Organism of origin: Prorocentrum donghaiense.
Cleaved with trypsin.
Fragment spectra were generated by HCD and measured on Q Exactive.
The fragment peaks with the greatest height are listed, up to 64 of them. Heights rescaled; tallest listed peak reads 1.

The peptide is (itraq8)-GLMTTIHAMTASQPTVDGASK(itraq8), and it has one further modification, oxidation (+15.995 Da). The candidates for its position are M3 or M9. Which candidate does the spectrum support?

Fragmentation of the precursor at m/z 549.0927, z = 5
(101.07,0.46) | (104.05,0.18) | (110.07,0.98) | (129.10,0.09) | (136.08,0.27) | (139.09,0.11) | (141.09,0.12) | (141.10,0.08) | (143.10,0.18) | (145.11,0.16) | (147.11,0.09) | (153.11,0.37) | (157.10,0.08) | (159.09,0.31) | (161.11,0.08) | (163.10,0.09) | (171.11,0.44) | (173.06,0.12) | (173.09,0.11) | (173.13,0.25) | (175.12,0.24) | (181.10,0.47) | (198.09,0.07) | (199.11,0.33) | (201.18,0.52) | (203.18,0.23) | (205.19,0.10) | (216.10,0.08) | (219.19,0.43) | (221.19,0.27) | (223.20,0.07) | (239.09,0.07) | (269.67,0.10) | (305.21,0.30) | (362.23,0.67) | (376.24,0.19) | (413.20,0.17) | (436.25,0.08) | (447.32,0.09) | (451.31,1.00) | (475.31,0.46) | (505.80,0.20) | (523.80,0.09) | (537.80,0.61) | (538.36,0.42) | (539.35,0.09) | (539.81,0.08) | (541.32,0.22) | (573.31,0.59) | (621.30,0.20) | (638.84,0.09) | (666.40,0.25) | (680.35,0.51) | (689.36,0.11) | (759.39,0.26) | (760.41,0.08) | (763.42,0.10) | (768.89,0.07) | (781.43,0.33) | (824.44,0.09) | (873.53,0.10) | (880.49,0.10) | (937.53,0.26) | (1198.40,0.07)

Position of the modification: M3. Written out: (itraq8)-GLM(ox)TTIHAMTASQPTVDGASK(itraq8). The fragment evidence, b(7)(2+) at 537.80, b(8)(2+) at 573.31 and b(6) at 937.53, agrees with M3 but not with M9.

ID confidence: 99%
What each peak is:
451.31  y(1)
110.07  H immonium
362.23  b(1)
537.80  b(7)(2+)
573.31  b(8)(2+)
680.35  b(10)-H2O(2+)
181.10  int PT-H2O
101.07  Q immonium
475.31  b(2)
171.11  int PT-CO
538.36  y(2)
199.11  int PT
781.43  y(5)
305.21  cleaved tag
759.39  b(12)-H2O(2+)
937.53  b(6)
666.40  y(4)
104.05  M immonium
413.20  int PTVD
173.06  int DG
689.36  b(10)(2+)
173.09  int TA
763.42  y(5)-H2O
873.53  b(6)-CH4SO
269.67  y(2)(2+)
880.49  y(6)
638.84  b(9)(2+)
824.44  b(5)
447.32  a(2)
539.81  y(8)(2+)
216.10  int SQ
198.09  int SQ-H2O